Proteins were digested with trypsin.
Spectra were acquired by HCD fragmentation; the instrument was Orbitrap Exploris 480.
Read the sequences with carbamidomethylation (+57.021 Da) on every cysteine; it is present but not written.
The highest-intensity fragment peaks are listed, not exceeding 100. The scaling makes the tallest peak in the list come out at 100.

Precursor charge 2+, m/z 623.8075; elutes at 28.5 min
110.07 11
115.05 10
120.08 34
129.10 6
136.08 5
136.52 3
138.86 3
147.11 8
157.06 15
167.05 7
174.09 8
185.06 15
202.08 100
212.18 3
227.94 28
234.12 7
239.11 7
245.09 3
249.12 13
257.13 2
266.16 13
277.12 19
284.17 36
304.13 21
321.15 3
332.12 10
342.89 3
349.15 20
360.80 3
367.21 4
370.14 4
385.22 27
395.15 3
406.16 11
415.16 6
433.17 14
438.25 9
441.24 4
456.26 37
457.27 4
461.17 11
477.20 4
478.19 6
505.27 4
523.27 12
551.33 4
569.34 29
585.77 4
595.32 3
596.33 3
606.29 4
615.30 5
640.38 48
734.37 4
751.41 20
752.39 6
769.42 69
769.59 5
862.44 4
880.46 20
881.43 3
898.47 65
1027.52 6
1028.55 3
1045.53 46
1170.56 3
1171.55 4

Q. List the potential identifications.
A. SNFEEALATHK (0.99)

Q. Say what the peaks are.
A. imm(H) 110.07, imm(F) 120.08, y1-H2O 129.10, y1 147.11, a2 174.09, b2-NH3 185.06, b2 202.08, TH internal 239.11, FE-CO internal 249.12, y2-H2O 266.16, FE internal 277.12, y2 284.17, a3 321.15, b3-NH3 332.12, b3 349.15, y3-H2O 367.21, y3 385.22, FEE internal 406.16, y4-H2O 438.25, y4 456.26, b4-NH3 461.17, FEEA internal 477.20, b4 478.19, y9++ 523.27, y5-H2O 551.33, y5 569.34, parent-NH3++ 615.30, y6 640.38, y7-H2O 751.41, y7-NH3 752.39, y7 769.42, y8-H2O 880.46, y8 898.47, y9-H2O 1027.52, y9 1045.53